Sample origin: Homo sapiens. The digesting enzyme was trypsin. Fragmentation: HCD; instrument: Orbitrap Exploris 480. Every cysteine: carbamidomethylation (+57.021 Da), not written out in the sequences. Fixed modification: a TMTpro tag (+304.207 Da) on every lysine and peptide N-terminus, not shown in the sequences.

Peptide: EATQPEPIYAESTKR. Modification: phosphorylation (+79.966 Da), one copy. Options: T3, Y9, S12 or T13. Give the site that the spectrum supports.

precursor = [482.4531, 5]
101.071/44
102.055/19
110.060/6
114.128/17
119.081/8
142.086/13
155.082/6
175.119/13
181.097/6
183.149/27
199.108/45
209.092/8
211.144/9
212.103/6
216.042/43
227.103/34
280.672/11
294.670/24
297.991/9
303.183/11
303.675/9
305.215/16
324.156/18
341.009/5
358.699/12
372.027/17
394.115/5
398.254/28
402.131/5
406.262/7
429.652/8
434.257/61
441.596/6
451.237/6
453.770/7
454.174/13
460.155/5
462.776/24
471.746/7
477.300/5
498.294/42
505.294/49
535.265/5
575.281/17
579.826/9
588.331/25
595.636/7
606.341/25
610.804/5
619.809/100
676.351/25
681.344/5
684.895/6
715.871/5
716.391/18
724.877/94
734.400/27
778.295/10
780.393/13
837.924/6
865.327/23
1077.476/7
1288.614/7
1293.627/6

Putting the modification on Y9 matches y4 2+ at 398.254, y5 2+ at 462.776 and y6 2+ at 498.294; putting it on S12 does not. The observation of y4 2+ at 398.254, y5 2+ at 462.776 and y6 2+ at 498.294 is consistent with Y9 and inconsistent with T13. Agreement with y7 2+ at 619.809, y9 2+ at 724.877 and b4 at 734.400 is found for Y9 but not for T3. Y9 bears the modification, and the peptide is EATQPEPIY[Phospho]AESTKR.

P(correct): 99%
Ion assignments: y1 = 175.119; y4 2+ = 398.254; y5 2+ = 462.776; y6 2+ = 498.294; y7 2+ = 619.809; y8 2+ = 676.351; y8 3+ = 451.237; y9 2+ = 724.877; y11 2+ = 837.924; b1 = 434.257; b2 = 505.294; b3 = 606.341; b4 = 734.400; y5-H2O 2+ = 453.770; y7-H2O 2+ = 610.804; y9-H2O 2+ = 715.871; y10-H2O 2+ = 780.393; b3-H2O = 588.331; b4-H2O = 716.391; a1 = 406.262; a2 = 477.300; int PI-CO = 183.149; int PE-CO = 199.108; int PE-H2O = 209.092; int PI = 211.144; int PE = 227.103; int PEP = 324.156; int PIY[Phospho] = 454.174; Q immonium = 101.071; E immonium = 102.055; Y(ph) immonium = 216.042; tag ion = 305.215